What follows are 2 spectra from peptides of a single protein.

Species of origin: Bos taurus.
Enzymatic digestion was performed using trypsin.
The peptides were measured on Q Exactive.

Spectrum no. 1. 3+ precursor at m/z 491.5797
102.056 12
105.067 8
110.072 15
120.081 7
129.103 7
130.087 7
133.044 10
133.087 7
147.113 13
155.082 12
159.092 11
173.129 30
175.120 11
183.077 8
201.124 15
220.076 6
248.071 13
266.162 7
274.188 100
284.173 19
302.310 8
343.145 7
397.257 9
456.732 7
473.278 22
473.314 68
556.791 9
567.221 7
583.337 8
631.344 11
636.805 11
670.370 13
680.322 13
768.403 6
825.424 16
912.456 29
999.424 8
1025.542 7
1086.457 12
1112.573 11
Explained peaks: {"175.120": "y1 +R", "274.188": "y2 +V", "631.344": "y5 +ELD", "768.403": "y6 +H", "825.424": "y7 +G", "912.456": "y8 +S", "456.732": "y8^2", "1025.542": "y9 +L", "1112.573": "y10 +S", "556.791": "y10^2", "636.805": "y11^2 +C[+57.0215]", "680.322": "y12^2 +S", "201.124": "b2 +LS", "343.145": "b3-H2O", "173.129": "a2", "220.076": "int(SC[+57.0215]-CO)", "248.071": "int(SC[+57.0215])", "102.056": "immonium E", "110.072": "immonium H", "133.044": "immonium C(cam)"}
Plausible peptides:
1. LSC[+57.0215]SLSGHELDVR | high

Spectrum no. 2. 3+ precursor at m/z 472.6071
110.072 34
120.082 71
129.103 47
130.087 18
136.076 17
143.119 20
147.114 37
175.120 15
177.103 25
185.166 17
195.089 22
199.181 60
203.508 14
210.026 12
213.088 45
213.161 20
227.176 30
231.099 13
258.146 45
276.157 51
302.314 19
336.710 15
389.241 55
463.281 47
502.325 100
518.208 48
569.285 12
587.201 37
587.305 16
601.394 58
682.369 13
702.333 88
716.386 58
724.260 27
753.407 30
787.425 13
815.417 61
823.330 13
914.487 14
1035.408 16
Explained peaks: {"147.114": "y1 +K", "276.157": "y2 +E", "389.241": "y3 +L", "502.325": "y4 +L", "601.394": "y5 +V", "587.305": "b5", "702.333": "b6 +D", "815.417": "b7 +L", "914.487": "b8 +V", "129.103": "y1-H2O", "130.087": "y1-NH3", "258.146": "y2-H2O", "787.425": "a7", "185.166": "int(LV-CO)", "199.181": "int(LL-CO)", "213.088": "int(TE-H2O)", "213.161": "int(LV)", "227.176": "int(LL)", "231.099": "int(TE)"}
Plausible peptides:
1. KLTEDDLVLLEK | high

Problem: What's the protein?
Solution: Phospholipase A-2-activating protein (PLAA, A7Z055).

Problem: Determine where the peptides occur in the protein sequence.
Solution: LSCSLSGHELDVR (10-22), KLTEDDLVLLEK (568-579).

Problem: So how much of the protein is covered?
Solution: 25 of 796 amino acid residues (3%).